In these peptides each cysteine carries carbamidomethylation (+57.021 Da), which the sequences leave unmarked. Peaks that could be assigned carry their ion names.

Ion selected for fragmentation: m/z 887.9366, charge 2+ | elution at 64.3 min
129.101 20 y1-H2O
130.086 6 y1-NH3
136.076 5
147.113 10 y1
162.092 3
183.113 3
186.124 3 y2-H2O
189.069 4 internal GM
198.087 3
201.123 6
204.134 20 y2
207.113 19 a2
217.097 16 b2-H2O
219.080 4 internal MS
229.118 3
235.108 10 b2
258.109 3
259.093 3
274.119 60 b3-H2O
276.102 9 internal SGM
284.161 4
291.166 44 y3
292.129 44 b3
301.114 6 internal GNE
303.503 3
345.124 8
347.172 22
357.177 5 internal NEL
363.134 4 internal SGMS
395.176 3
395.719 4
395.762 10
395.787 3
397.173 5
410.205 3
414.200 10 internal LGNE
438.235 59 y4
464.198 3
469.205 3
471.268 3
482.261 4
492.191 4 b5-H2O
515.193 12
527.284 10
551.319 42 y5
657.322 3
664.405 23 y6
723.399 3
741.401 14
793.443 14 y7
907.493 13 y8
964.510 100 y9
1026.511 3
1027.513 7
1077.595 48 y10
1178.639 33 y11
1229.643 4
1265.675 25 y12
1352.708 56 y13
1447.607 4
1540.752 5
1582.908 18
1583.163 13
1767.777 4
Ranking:
  FSGMSSTLGNELLFSGK, probability 99%
Modified residues: none
Formula: C78H123N19O26S
Calculated monoisotopic mass: 1773.8607 Da
Error: -1.2 ppm
Share of listed intensity explained: 78%
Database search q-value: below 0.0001
Taxon: Schistosoma mansoni
Observed mass: 1773.859 Da
Residues the ladder does not order: F1-S2

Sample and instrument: The sample comes from Schistosoma mansoni. Conditions of this sample: material: esophageal fragment; time: adult, 45 days after mouse infection. Digest: trypsin.